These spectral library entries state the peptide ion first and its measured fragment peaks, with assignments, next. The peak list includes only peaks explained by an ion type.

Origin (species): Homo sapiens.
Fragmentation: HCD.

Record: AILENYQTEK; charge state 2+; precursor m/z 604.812
129.102 161 y1-H2O+
130.087 49 y1-NH3+
136.076 93 immonium Y
147.113 124 y1+
157.134 999 a2+
185.129 311 b2+
199.181 49 internal IL-CO
212.103 33 internal QT-H2O
213.087 32 internal TE-H2O
215.139 145 internal LE-CO
226.083 20 internal EN-H2O
227.176 28 internal IL
230.114 47 internal QT
231.098 25 internal TE
243.134 126 internal LE
244.093 53 internal EN
250.119 33 internal NY-CO
258.145 62 y2-H2O+
276.156 75 y2+
278.114 51 internal NY
292.130 68 internal YQ
298.213 44 b3+
341.146 23 internal QTE-H2O
357.177 135 internal LEN
359.156 22 internal QTE
359.193 31 y3-H2O+
377.204 218 y3+
389.146 53 internal ENY-H2O
406.173 66 internal NYQ
407.156 30 internal ENY
487.252 70 y4-H2O+
488.235 112 y4-NH3+
505.262 127 y4+
507.220 31 internal NYQT
520.240 50 internal LENY
535.217 21 internal ENYQ
650.315 23 y5-H2O+
668.325 164 y5+
765.342 39 y6-NH3+
782.368 335 y6+
893.401 101 y7-H2O+
894.387 36 y7-NH3+
911.411 322 y7+
1006.494 29 y8-H2O+
1007.472 36 y8-NH3+
1024.495 351 y8+
Confidence in the match: firm